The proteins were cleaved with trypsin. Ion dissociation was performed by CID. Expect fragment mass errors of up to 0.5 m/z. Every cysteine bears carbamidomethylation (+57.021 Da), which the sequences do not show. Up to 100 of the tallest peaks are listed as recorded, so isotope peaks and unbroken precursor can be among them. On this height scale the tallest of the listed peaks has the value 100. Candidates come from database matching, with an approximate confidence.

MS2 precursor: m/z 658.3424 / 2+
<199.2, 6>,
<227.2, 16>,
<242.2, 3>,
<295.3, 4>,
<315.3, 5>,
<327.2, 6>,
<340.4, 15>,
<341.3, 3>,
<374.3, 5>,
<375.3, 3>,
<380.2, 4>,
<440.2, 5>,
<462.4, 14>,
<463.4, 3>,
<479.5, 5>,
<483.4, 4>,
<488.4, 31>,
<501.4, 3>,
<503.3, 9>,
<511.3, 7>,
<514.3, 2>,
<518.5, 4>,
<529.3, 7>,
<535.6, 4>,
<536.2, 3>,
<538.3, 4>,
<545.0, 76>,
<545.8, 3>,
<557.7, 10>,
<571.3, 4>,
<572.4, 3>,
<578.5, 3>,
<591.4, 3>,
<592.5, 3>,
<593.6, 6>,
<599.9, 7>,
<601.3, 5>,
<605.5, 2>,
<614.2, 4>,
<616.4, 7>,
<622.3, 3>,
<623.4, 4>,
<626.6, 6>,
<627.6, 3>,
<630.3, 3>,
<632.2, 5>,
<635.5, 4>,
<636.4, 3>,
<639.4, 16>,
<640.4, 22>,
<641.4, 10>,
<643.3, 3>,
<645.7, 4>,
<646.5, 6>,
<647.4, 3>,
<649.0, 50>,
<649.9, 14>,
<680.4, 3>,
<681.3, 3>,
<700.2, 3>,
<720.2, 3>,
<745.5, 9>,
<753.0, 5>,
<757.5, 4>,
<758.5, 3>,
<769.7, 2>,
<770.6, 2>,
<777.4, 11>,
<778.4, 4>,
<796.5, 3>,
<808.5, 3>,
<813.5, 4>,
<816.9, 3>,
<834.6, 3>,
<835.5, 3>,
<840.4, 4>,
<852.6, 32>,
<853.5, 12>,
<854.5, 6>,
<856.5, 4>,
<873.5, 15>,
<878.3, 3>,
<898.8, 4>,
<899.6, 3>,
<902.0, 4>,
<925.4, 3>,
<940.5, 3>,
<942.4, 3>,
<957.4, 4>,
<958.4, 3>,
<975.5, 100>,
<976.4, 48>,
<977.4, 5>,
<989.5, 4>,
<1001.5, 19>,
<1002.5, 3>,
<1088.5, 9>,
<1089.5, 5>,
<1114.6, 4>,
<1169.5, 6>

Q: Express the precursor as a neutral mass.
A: Multiplying (m/z − 1.00728) by 2 gives a neutral mass of 1314.670 Da.

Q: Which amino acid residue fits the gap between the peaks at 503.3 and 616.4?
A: The difference is 113.1, which corresponds to leucine or isoleucine (L/I), residue mass 113.1.

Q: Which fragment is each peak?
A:
- y3, 374.3
- y4, 503.3
- y5, 616.4
- y6, 745.5
- y7, 873.5
- y8, 1001.5
- y9, 1114.6
- y9++, 557.7
- b3, 315.3
- b5, 571.3
- b7, 813.5
- b8, 942.4
- b10, 1169.5
- y2-H2O, 242.2
- y7-NH3, 856.5
- b8-NH3, 925.4
- p-H2O++, 649.0
- y8 isotope, 1002.5

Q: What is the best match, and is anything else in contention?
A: NSLQQELENLK [90%]

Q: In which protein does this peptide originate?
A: Ribosome-binding protein 1 (CGI_10004563, K1PHS4), residues 530 to 540 (other genes whose proteins hold it: 2).

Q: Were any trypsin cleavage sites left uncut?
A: None.